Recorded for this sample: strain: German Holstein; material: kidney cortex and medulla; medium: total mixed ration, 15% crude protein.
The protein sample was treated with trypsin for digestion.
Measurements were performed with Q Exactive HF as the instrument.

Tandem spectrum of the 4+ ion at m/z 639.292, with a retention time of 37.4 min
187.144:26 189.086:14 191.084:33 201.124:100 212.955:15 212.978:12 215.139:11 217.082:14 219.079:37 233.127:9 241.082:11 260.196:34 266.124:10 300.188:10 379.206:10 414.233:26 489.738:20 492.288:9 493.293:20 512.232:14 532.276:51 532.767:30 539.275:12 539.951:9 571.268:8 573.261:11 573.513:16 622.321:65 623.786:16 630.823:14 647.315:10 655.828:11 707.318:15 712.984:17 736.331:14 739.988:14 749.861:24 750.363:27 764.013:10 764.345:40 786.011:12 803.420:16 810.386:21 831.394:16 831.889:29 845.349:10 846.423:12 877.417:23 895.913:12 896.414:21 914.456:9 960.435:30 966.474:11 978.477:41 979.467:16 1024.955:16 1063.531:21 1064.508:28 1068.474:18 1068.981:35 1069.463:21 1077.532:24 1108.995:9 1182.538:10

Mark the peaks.
* 201.124 = b2
* 260.196 = y2
* 571.268 = b6-64
* 647.315 = y5
* 655.828 = y10^2
* 736.331 = y18^3
* 749.861 = y12^2
* 750.363 = y12^2 M+1
* 810.386 = y6
* 831.394 = y13^2
* 831.889 = y13^2 M+1
* 895.913 = y14^2
* 896.414 = y14^2 M+1
* 960.435 = y15^2
* 1024.955 = y16^2
* 1068.474 = y17^2
* 1068.981 = y17^2 M+1
* 1182.538 = y9

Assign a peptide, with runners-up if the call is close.
SLM[+15.9949]ASEEEYSTKEDKYEEEIK
P(correct): 0.99
Competing matches: nothing close